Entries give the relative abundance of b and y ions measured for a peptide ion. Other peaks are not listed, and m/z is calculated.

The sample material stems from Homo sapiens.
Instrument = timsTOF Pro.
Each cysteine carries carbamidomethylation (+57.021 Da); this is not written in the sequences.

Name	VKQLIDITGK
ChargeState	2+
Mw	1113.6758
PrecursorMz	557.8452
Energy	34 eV
mz         norm. int. Ion
305.1819   68         y3
356.2292   28         b3
418.2660   21         y4
469.3133   8          b4
533.2930   14         y5
582.3973   31         b5
646.3770   51         y6
759.4611   100        y7
810.5084   37         b7
887.5197   29         y8
//

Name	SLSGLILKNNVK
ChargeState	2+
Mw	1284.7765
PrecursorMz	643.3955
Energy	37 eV
mz         norm. int. Ion
288.1554   47         b3
345.1768   48         b4
360.2242   62         y3
458.2609   65         b5
474.2671   35         y4
571.3450   54         b6
602.3621   65         y5
715.4461   100        y6
812.5240   38         b8
828.5302   75         y7
998.6357   49         y9
1085.6677  53         y10
//

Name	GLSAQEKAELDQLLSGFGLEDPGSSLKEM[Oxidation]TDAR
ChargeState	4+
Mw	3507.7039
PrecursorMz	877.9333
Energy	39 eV
mz         norm. int. Ion
361.1830   29         y3
571.7880   57         b11^2
609.2661   91         y5
635.8173   52         b12^2
654.3167   67         y12^2
692.3594   59         b13^2
738.3087   46         y6
748.9014   89         b14^2
776.3514   78         y14^2
785.4152   72         b8
832.8934   66         y15^2
861.4042   76         y16^2
914.4578   8          b9
934.9384   33         y17^2
963.4491   62         y18^2
979.4877   43         y8
1006.9651  57         y19^2
1027.5419  63         b10
1063.5072  44         y20^2
1101.5499  68         b21^2
1120.0492  100        y21^2
1142.5688  8          b11
1210.5732  41         y11
1270.6273  19         b12
1307.6260  43         y12
//

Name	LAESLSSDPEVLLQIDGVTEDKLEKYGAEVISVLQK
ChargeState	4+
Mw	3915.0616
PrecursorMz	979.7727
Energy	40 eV
mz         norm. int. Ion
401.2031   92         b4
458.2791   82         y8^2
514.2871   90         b5
601.3192   77         b6
667.8876   33         y12^2
803.3781   100        b8
986.5881   24         y9
1029.4735  51         b10
1103.6019  69         y20^2
1128.5419  22         b11
//

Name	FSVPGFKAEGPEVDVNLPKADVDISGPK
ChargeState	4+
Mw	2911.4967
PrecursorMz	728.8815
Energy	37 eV
mz         norm. int. Ion
388.2191   67         y4
501.3031   25         y5
563.8088   100        y11^2
616.3301   27         y6
620.3508   51         y12^2
677.3723   94         y13^2
715.3985   31         y7
726.9065   66         y14^2
784.4199   48         y15^2
833.9542   38         y16^2
834.4509   65         b8
898.4755   18         y17^2
901.4625   56         y9
942.4805   38         b18^2
975.5126   31         y19^2
1029.5575  38         y10
1040.0338  46         y20^2
1075.5524  93         y21^2
1099.5601  30         b21^2
1126.6102  37         y11
1353.7373  26         y13
//

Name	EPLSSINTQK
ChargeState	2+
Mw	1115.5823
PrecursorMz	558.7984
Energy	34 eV
mz         norm. int. Ion
376.2191   44         y3
490.2620   40         y4
603.3461   77         y5
690.3781   64         y6
777.4101   72         y7
890.4942   100        y8
//

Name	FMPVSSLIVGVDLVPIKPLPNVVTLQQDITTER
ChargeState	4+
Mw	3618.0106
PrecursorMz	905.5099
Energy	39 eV
mz         norm. int. Ion
279.1162   66         b2
475.2374   30         b4
495.7462   67         y8^2
506.2569   75         y4
602.8121   64         y10^2
619.3409   93         y5
649.3014   28         b6
734.3679   100        y6
762.3855   44         b7
862.4265   63         y7
875.4695   41         b8
974.5380   29         b9
976.5442   27         y17^2
990.4850   25         y8
1031.5594  55         b10
1081.6127  31         y19^2
1103.5691  62         y9
1204.6168  40         y10
1303.6852  37         y11
1358.7389  7          b13
1429.3235  88         y26^2
1457.8073  7          b14
//

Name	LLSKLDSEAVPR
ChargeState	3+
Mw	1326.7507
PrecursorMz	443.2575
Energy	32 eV
mz         norm. int. Ion
272.1717   51         y2
442.2773   100        y4
442.3024   5          b4
571.3198   46         y5
658.3519   33         y6
773.3788   56         y7
886.4629   33         y8
886.4880   19         b8
1101.5898  11         y10
//

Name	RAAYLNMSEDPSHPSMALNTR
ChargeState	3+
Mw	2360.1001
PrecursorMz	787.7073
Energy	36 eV
mz         norm. int. Ion
288.1686   12         b5^2
689.3729   69         b6
727.8383   100        y13^2
736.8330   37         b13^2
792.4033   40         y7
889.4560   91         y8
894.3956   12         b16^2
1026.5149  85         y9
1031.9697  12         y18^2
1036.4880  55         b9
1151.5150  54         b10
1335.5997  91         b12
//

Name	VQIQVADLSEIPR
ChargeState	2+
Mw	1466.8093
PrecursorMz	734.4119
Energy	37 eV
mz         norm. int. Ion
228.1343   35         b2
341.2183   100        b3
469.2769   69         b4
601.3304   77         y5
714.4145   66         y6
829.4414   49         y7
900.4785   56         y8
999.5469   42         y9
1127.6055  37         y10
1240.6896  42         y11
//

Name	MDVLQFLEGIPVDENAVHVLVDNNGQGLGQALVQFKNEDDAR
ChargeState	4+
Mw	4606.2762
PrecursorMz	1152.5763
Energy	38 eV
mz         norm. int. Ion
346.1431   42         b3
459.2272   63         b4
587.2858   56         b5
734.3542   100        b6
847.4382   38         b7
976.4808   37         b8
1122.5175  49         y9
1146.5863  57         b10
//

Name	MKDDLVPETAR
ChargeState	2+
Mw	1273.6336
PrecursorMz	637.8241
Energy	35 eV
mz         norm. int. Ion
347.2037   100        y3
490.1966   97         b4
573.2991   82         y5
603.2807   37         b5
1015.5055  69         y9
//